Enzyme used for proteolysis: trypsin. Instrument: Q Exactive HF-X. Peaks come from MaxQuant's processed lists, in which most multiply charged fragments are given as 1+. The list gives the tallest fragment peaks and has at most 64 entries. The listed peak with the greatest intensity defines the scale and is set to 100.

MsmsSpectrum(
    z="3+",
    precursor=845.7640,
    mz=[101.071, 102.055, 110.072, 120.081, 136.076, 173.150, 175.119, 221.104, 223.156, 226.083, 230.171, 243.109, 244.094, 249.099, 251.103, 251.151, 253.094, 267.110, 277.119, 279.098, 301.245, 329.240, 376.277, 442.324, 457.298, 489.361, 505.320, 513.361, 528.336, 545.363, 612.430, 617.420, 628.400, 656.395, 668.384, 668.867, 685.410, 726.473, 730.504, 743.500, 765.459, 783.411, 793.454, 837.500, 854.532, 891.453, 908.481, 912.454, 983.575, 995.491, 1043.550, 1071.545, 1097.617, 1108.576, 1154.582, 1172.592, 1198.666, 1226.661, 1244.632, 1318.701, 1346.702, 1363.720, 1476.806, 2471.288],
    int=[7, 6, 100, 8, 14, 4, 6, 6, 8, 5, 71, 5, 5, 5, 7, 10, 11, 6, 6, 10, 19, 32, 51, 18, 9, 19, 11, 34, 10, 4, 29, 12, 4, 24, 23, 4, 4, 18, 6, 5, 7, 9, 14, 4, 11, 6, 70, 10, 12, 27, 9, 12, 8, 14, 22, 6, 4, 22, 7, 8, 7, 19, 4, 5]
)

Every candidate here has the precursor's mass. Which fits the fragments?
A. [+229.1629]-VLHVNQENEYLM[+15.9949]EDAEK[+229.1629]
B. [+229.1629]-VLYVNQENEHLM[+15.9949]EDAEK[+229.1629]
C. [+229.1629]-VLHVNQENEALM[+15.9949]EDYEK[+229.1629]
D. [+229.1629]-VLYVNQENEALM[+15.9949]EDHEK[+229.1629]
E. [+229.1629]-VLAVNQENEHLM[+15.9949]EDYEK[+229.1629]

The answer is E. For the b and y ions, the match counts are 4 for A, 5 for B, 10 for C, 5 for D and 16 for E.

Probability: 0.99
Explained peaks:
110.07 → immonium H
230.17 → tag ion
376.28 → y1+
513.36 → b3+
329.24 → b1+
612.43 → b4+
995.49 → y6-CH4SO+
668.38 → y3+
1226.66 → b9+
301.25 → a1+
1363.72 → b10+
442.32 → b2+
726.47 → b5+
136.08 → immonium Y
1108.58 → y7-CH4SO+
983.58 → b7+
854.53 → b6+
505.32 → y2+
279.10 → int(DY)
912.45 → y5+
251.15 → int(HL)
783.41 → y4+
223.16 → int(HL-CO)
1097.62 → b8+
251.10 → int(DY-CO)
101.07 → immonium Q
1346.70 → b10-NH3+
267.11 → int(EH)
102.06 → immonium E
243.11 → int(NQ)
226.08 → int(EN-H2O)
244.09 → int(EN)
249.10 → int(EH-H2O)
837.50 → b6-NH3+
1198.67 → a9+
1476.81 → b11+